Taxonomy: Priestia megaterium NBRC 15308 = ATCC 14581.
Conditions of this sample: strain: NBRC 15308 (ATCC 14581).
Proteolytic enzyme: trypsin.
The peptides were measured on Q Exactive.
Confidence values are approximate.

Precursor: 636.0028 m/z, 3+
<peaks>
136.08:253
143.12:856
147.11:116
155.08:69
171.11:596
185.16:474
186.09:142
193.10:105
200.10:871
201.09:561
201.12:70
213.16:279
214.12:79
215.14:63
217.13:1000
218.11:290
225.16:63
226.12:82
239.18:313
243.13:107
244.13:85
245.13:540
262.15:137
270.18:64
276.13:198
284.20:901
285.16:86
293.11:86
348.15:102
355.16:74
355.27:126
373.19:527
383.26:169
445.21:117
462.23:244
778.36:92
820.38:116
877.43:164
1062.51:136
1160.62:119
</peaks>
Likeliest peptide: GILVLEDKYEVGQPFQA
Estimated probability: 90%
Alternative assignments: none
Theoretical neutral mass: 1904.9884 Da
Matched intensity: 85%
Bond coverage: 6 of 16
Species: Priestia megaterium
Neutral mass: 1904.987 Da
Order not shown by the fragments: G1-I2, L5-E10, V11-Q13, P14-F15, Q16-A17
Fragment assignments: Y immonium (136.08) | a2 (143.12) | b2 (171.11) | internal LV-CO (185.16) | internal GQ (186.09) | y2-H2O (200.10) | y2-NH3 (201.09) | internal LV (213.16) | internal LE-CO (215.14) | internal PF-CO (217.13) | y2 (218.11) | internal QP (226.12) | internal LE (243.13) | internal DK (244.13) | internal PF (245.13) | internal FQ (276.13) | b3 (284.20) | internal VGQ (285.16) | internal YE (293.11) | y3-NH3 (348.15) | a4 (355.27) | internal QPF (373.19) | b4 (383.26) | y4-NH3 (445.21) | y4 (462.23) | b10 (1160.62)